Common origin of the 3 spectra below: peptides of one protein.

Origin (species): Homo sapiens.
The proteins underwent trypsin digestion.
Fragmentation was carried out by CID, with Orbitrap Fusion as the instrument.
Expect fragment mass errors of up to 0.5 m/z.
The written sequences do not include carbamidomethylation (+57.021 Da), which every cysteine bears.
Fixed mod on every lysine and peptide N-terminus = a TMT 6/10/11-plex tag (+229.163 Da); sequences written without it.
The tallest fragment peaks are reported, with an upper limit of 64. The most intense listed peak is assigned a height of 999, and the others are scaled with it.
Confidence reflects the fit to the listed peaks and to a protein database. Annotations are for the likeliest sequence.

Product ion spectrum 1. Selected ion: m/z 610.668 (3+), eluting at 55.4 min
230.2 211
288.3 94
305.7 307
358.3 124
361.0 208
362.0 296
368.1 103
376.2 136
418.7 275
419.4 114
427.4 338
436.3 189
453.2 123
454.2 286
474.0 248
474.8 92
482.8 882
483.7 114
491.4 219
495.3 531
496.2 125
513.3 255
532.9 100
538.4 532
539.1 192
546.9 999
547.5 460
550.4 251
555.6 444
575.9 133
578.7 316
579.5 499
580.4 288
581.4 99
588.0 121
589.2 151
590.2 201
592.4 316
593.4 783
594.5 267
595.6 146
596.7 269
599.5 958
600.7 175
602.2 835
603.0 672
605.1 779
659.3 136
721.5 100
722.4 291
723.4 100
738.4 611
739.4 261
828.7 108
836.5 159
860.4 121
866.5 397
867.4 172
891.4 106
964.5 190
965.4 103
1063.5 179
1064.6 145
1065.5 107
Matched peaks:
| m/z | ion |
|---|---|
| 288.3 | y2 +LR |
| 513.3 | y4 +PQ |
| 305.7 | y5^2+ +P |
| 738.4 | y6 +Q |
| 866.5 | y7 +Q |
| 358.3 | b1 +Q |
| 495.3 | b2 +H |
| 722.4 | b4 +IN |
| 362.0 | b4^2+ |
| 836.5 | b5 +N |
| 418.7 | b5^2+ |
| 964.5 | b6 +Q |
| 482.8 | b6^2+ |
| 546.9 | b7^2+ +Q |
| 659.3 | b9^2+ +QP |
| 828.7 | b12^2+ +PQL |
| 592.4 | y5-H2O |
| 605.1 | parent-H2O^3+ |
| 496.2 | b2 isotope |
| 723.4 | b4 isotope |
| 739.4 | y6 isotope |
| 867.4 | y7 isotope |
| 965.4 | b6 isotope |
Leading candidate: QHINNQQQPPQLR
Est. probability: 99%

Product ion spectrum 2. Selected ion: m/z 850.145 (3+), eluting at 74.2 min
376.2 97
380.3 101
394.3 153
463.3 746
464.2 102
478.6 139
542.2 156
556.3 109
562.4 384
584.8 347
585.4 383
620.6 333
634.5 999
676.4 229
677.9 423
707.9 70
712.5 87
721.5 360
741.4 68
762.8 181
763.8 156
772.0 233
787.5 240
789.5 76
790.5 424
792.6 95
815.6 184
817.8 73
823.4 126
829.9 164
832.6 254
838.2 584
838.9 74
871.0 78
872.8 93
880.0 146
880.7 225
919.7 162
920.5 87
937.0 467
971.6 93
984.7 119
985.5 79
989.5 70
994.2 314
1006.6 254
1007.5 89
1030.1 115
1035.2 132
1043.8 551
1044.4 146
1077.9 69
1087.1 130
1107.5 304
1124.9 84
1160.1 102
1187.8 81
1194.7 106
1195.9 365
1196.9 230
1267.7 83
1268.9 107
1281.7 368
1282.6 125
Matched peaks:
| m/z | ion |
|---|---|
| 376.2 | y1 +K |
| 463.3 | y2 +S |
| 562.4 | y3 +V |
| 676.4 | y4 +N |
| 790.5 | y5 +N |
| 1006.6 | y7 +SE |
| 1107.5 | y8 +T |
| 1194.7 | y9 +S |
| 1281.7 | y10 +S |
| 1124.9 | y18^2+ |
| 787.5 | b3 +AKE |
| 394.3 | b3^2+ |
| 556.3 | b7^2+ |
| 584.8 | b8^2+ +G |
| 1267.7 | b9 +V |
| 634.5 | b9^2+ |
| 677.9 | b10^2+ +S |
| 721.5 | b11^2+ +S |
| 772.0 | b12^2+ +T |
| 815.6 | b13^2+ +S |
| 880.0 | b14^2+ +E |
| 937.0 | b15^2+ +N |
| 994.2 | b16^2+ +N |
| 1043.8 | b17^2+ +V |
| 1087.1 | b18^2+ +S |
| 989.5 | y7-NH3 |
| 712.5 | b11-H2O^2+ |
| 871.0 | b14-H2O^2+ |
| 464.2 | y2 isotope |
| 1007.5 | y7 isotope |
| 1282.6 | y10 isotope |
Leading candidate: AKEPVGAGVSSTSENNVSK
Est. probability: 99%

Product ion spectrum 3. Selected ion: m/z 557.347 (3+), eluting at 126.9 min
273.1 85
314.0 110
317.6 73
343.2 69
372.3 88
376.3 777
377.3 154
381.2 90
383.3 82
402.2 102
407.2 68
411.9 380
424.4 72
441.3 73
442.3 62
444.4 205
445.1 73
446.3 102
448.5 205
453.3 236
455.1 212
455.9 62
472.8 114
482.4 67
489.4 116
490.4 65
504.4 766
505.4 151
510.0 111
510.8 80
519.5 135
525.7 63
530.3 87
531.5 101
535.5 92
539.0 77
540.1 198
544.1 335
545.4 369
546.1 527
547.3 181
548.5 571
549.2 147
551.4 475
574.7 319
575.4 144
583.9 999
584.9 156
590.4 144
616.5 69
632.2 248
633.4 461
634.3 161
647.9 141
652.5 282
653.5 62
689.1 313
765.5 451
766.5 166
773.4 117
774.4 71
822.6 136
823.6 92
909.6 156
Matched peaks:
| m/z | ion |
|---|---|
| 376.3 | y1 +K |
| 504.4 | y2 +Q |
| 633.4 | y3 +E |
| 381.2 | y4^2+ +Q |
| 453.3 | y6^2+ +GS |
| 510.0 | y7^2+ +I |
| 652.5 | b4 |
| 765.5 | b5 +I |
| 383.3 | b5^2+ |
| 822.6 | b6 +G |
| 411.9 | b6^2+ |
| 909.6 | b7 +S |
| 519.5 | b8^2+ +Q |
| 583.9 | b9^2+ +E |
| 647.9 | b10^2+ +Q |
| 424.4 | b2-H2O |
| 551.4 | parent-H2O^3+ |
| 377.3 | y1 isotope |
| 505.4 | y2 isotope |
| 634.3 | y3 isotope |
| 653.5 | b4 isotope |
| 766.5 | b5 isotope |
| 823.6 | b6 isotope |
Leading candidate: VLPLIGSQEQK
Est. probability: 99%

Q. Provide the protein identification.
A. Isoform 3 of Kinesin-like protein KIF1B (KIF1B, O60333-3).

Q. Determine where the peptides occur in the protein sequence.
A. VLPLIGSQEQK (857-867), AKEPVGAGVSSTSENNVSK (874-892), QHINNQQQPPQLR (1036-1048).

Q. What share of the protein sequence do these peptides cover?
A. 4% of the sequence (43 out of 1153 residues).